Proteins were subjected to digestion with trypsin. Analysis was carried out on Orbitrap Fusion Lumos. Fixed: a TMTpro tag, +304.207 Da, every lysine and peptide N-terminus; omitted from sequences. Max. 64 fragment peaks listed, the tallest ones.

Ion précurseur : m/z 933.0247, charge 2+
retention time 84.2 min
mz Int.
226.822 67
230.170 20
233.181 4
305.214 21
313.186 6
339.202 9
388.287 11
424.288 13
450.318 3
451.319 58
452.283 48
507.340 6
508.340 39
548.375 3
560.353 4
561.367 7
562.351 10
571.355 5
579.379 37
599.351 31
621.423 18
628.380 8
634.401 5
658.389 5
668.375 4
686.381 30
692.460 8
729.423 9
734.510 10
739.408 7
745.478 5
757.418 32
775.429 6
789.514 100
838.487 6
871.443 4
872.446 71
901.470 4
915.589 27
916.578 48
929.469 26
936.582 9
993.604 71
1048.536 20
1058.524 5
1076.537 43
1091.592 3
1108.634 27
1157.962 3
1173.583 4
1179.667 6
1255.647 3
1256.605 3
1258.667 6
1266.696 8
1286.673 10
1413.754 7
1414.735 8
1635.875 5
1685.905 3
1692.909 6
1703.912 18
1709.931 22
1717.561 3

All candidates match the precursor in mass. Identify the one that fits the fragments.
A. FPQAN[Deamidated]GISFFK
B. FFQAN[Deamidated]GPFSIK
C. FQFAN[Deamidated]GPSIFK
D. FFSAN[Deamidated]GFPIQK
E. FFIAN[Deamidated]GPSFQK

Answer: D
Count of matched b and y ions: 4 for A, 6 for B, 4 for C, 20 for D and 8 for E.

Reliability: 0.99
Peak labels:
305.214 whole tag
339.202 int(PIQ)
424.288 a1+
451.319 y1+
452.283 b1+
561.367 y2-H2O+
562.351 y2-NH3+
571.355 a2+
579.379 y2+
599.351 b2+
658.389 a3+
668.375 b3-H2O+
686.381 b3+
692.460 y3+
729.423 a4+
739.408 b4-H2O+
757.418 b4+
789.514 y4+
872.446 b5+
901.470 a6+
929.469 b6+
936.582 y5+
993.604 y6+
1048.536 a7+
1058.524 b7-H2O+
1076.537 b7+
1108.634 y7+
1173.583 b8+
1179.667 y8+
1266.696 y9+
1286.673 b9+
1413.754 y10+
1414.735 b10+